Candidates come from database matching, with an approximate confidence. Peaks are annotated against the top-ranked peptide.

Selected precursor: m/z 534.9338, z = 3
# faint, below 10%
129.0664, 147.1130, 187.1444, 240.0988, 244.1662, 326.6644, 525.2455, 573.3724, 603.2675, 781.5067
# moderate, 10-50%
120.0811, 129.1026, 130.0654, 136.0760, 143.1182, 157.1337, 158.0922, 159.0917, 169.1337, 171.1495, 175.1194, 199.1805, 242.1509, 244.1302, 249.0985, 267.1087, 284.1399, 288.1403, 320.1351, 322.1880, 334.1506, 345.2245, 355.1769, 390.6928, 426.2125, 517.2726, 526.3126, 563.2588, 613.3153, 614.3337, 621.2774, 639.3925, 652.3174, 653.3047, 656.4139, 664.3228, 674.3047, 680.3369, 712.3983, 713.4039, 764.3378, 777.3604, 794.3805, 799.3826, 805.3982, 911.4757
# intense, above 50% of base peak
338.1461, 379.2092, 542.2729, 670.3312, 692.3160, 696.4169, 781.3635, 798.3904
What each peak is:
175.1194 y1
322.1880 y2
379.2092 y3
542.2729 y4
670.3312 y5
798.3904 y6
911.4757 y7
267.1087 b2
338.1461 b3
621.2774 b5
692.3160 b6
805.3982 b7
158.0922 y1-NH3
525.2455 y4-NH3
653.3047 y5-NH3
781.3635 y6-NH3
249.0985 b2-H2O
320.1351 b3-H2O
603.2675 b5-H2O
674.3047 b6-H2O
664.3228 a6
242.1509 LQ internal
284.1399 PW internal
355.1769 APW internal
426.2125 APWA internal
120.0811 imm. F
136.0760 imm. Y
159.0917 imm. W
Candidate: EHAPWALQQYGFR
Estimated confidence: 99%
PTMs: none
Molecular formula: C75H103N21O19
Share of listed intensity explained: 61%
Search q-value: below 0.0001
Stretches of unproven order: E1-H2, P4-W5
Probably mixed in: RGGIAALGINYGDLGR [z=3] - y3 345.2245, y5 517.2726, b6 526.3126, b7 639.3925, y6 680.3369, b8 696.4169, y7 794.3805

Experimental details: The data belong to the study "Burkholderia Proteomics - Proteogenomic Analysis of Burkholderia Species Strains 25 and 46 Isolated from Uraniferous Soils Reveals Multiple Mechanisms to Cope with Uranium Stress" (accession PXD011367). The biological material was derived from Burkholderia sp. H5.7(2011). Conditions of this sample: strain: SRS-46; genome: SAMN08567954; material: cells; treatment: untreated (no uranium); dose: 0 µM uranium; time: 1 day; medium: 4 M medium with 0.04% yeast extract. Proteolysis: trypsin. Source instrument: Q Exactive.